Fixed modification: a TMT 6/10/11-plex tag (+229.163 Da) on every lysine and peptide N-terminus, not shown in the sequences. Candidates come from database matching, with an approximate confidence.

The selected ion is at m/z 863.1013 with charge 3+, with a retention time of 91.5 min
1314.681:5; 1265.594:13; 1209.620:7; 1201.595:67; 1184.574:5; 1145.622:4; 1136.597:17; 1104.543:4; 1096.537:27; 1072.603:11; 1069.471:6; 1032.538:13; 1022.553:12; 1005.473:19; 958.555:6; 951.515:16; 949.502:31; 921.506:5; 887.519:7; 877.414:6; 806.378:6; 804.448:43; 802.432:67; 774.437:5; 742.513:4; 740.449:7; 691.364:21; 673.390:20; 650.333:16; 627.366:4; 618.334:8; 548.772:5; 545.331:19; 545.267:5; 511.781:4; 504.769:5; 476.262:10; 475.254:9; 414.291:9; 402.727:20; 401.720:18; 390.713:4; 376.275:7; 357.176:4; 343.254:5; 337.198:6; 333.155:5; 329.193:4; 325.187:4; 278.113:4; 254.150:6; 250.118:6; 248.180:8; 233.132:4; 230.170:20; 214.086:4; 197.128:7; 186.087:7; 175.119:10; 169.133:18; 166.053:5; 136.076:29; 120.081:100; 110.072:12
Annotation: 175.119 (y1+) | 1069.471 (y10+) | 1265.594 (y12+) | 343.254 (b1+) | 414.291 (b2+) | 545.331 (b3+) | 673.390 (b4+) | 802.432 (b5+) | 949.502 (b6+) | 1096.537 (b7+) | 1209.620 (b8+) | 329.193 (y3-CH4SO+) | 545.267 (y5-CH4SO+) | 806.378 (y7-CH4SO+) | 877.414 (y8-CH4SO+) | 1005.473 (y10-CH4SO+) | 1104.543 (y11-CH4SO+) | 1201.595 (y12-CH4SO+) | 1314.681 (y13-CH4SO+) | 1032.538 (b7-CH4SO+) | 1145.622 (b8-CH4SO+) | 774.437 (a5+) | 921.506 (a6+) | 254.150 (int PVG) | 325.187 (int PVGA) | 333.155 (int ANF) | 120.081 (imm F) | 230.170 (cleaved tag)
Rank 1: LAMQEFM[Oxidation]ILPVGAANFSEAM[Oxidation]R (confidence 0.99)
Formula: C111[13C]4H184N27[15N]O33S3
Precursor error: -1.0 ppm
Matched intensity: 57%
Bond coverage: 11 of 20
Residues the ladder does not order: P10-V11, G12-M20

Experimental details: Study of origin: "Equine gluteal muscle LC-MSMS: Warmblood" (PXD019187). The biological source of the sample is Equus caballus. Sample details: strain: Warmblood; material: gluteus medius muscle; mixed groups: myofibrillar myopathy and control horses in one TMT10 set; extract: RIPA buffer protein extract, tryptic peptides. Protease: trypsin. Note that the instrument was Q Exactive HF.